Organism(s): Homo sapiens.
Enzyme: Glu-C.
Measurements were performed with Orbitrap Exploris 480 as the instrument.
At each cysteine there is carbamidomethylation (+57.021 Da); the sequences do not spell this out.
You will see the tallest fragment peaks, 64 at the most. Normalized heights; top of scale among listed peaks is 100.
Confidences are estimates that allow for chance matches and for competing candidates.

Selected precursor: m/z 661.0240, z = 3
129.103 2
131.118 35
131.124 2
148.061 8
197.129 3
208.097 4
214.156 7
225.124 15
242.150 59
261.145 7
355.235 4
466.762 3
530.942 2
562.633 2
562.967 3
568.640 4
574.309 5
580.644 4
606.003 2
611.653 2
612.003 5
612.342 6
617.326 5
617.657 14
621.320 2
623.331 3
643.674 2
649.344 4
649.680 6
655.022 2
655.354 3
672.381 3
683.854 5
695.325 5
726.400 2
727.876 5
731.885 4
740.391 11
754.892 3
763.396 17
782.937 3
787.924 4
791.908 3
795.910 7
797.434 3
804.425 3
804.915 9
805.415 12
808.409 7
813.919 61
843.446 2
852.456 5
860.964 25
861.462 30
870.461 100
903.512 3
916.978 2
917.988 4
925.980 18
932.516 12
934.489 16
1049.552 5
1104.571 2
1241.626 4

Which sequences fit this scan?
1) LQITAGRHGDSVRNSKIE (0.99)

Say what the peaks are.
y16++ (870.461); y15++ (813.919); b2 (242.150); y16-H2O++ (861.462); b16++ (860.964); y17-NH3++ (925.980); y14++ (763.396); y17++ (934.489); b2-NH3 (225.124); y8 (932.516); y15-H2O++ M+1 (805.415); y15-H2O++ (804.915); y1 (148.061); a2 (214.156); y2 (261.145); y13++ (727.876); b16-NH3++ (852.456); b10 (1049.552); y11 (1241.626); y16+++ (580.644); b3 (355.235); p-NH3+++ (655.354); y8++ (466.762); y17+++ (623.331); y11++ (621.320); y10 (1104.571); p-H2O+++ (655.022)